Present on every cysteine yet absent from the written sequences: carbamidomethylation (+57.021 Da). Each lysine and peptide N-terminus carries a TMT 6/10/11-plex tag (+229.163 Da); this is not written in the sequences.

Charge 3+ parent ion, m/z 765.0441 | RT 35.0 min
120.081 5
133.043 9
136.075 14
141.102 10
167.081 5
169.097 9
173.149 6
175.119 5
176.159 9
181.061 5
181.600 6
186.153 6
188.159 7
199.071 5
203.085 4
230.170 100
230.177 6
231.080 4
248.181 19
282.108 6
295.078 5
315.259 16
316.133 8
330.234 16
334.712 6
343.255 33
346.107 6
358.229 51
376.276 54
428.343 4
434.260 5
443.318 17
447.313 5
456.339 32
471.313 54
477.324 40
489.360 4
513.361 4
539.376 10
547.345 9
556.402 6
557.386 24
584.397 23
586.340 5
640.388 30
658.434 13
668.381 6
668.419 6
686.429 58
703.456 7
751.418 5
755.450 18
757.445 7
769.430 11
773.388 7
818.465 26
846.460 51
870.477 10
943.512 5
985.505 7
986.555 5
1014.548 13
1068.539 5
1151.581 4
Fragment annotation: 376.276 [y1]; 477.324 [y2]; 640.388 [y3]; 769.430 [y4]; 870.477 [y5]; 985.505 [y6]; 343.255 [b1]; 456.339 [b2]; 557.386 [b3]; 686.429 [b4]; 846.460 [b5]; 943.512 [b6]; 1014.548 [b7]; 751.418 [y4-H2O]; 1068.539 [y7-CH4SO]; 539.376 [b3-H2O]; 668.419 [b4-H2O]; 315.259 [a1]; 428.343 [a2]; 658.434 [a4]; 818.465 [a5]; 986.555 [a7]; 141.102 [int. PA-CO]; 169.097 [int. PA]; 295.078 [int. M[Oxidation]M[Oxidation]]; 316.133 [int. PAM[Oxidation]]; 133.043 [Imm-C(cam)]; 136.075 [Imm-Y]; 230.170 [cleaved tag]
Hits: {"LLTECPAM[Oxidation]M[Oxidation]DTEYTK": "secure, 99%"}
Mods: oxidation on M8 and oxidation on M9
Molecular formula: C92[13C]8H163N19[15N]2O33S3
Calculated mass: 2292.1093 Da
Bond coverage: 13 of 14
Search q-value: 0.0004
Observed mass: 2292.110 Da
Order not shown by the fragments: none

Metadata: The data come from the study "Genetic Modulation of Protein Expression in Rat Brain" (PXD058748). Sample: Rattus norvegicus. Conditions of this sample: material: whole brain. Cleavage enzyme: trypsin. Recorded with HCD fragmentation (instrument: Orbitrap Fusion).